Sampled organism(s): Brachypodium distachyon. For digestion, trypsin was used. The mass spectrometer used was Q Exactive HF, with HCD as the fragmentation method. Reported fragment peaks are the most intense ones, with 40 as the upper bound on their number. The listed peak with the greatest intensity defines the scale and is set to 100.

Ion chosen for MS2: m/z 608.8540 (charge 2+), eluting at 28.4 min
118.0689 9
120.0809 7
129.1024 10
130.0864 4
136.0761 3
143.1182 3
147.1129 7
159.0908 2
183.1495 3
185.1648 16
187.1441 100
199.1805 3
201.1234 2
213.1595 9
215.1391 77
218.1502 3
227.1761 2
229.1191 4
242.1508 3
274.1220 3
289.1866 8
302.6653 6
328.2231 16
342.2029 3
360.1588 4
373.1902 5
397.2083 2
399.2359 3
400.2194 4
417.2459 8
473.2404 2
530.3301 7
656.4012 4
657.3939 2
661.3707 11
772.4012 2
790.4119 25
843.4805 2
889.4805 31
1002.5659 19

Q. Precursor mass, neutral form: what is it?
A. Neutral mass = 2 × (m/z − 1.00728) = 1215.693 Da.

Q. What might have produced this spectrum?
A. {"TLIVEMLQAAK": "99%"}

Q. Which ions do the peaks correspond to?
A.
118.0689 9 unassigned
120.0809 7 unassigned
129.1024 10 y1-18
130.0864 4 y1-17
136.0761 3 unassigned
143.1182 3 unassigned
147.1129 7 y1
159.0908 2 unassigned
183.1495 3 unassigned
185.1648 16 int. IV-28
187.1441 100 a2
199.1805 3 int. LI-28
201.1234 2 y2-17
213.1595 9 int. IV
215.1391 77 b2
218.1502 3 y2
227.1761 2 int. LI
229.1191 4 int. VE
242.1508 3 int. LQ
274.1220 3 unassigned
289.1866 8 y3
302.6653 6 unassigned
328.2231 16 b3
342.2029 3 int. IVE
360.1588 4 int. VEM
373.1902 5 int. MLQ
397.2083 2 unassigned
399.2359 3 y4-18
400.2194 4 y4-17
417.2459 8 y4
473.2404 2 int. IVEM
530.3301 7 y5
656.4012 4 unassigned
657.3939 2 unassigned
661.3707 11 y6
772.4012 2 y7-18
790.4119 25 y7
843.4805 2 unassigned
889.4805 31 y8
1002.5659 19 y9

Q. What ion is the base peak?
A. That peak, m/z 187.1441, is a2: the first 2 residues (TL), charge 1+, minus CO.

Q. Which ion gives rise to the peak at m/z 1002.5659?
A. What appears at m/z 1002.5659 is y9, namely the last 9 residues (IVEMLQAAK), charge 1+.